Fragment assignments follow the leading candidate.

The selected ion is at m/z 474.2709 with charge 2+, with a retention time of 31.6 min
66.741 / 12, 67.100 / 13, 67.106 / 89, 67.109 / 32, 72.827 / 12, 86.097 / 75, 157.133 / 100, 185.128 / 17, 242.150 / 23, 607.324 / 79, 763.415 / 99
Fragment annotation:
607.324,y5
763.415,y7
185.128,b2
242.150,b3
157.133,a2
86.097,L/I immonium
Candidates:
* ALGVSMLTR (90%)
PTMs: none | Share of listed intensity explained: 71% | Bond coverage: 3 of 8 | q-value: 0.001 | From protein: Fatty acid-binding protein, muscle (NEZAVI_LOCUS14214, A0A9P0MWI2) | Protein positions: 25-33 | Organism: Nezara viridula | Precursor neutral mass: 946.527 Da

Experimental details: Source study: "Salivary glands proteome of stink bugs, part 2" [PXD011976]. organism=Nezara viridula. The sample: material: salivary glands; sex and stage: mature female; extract: soluble protein extract, trypsin digest. Digested with trypsin. The data come from Q Exactive Plus.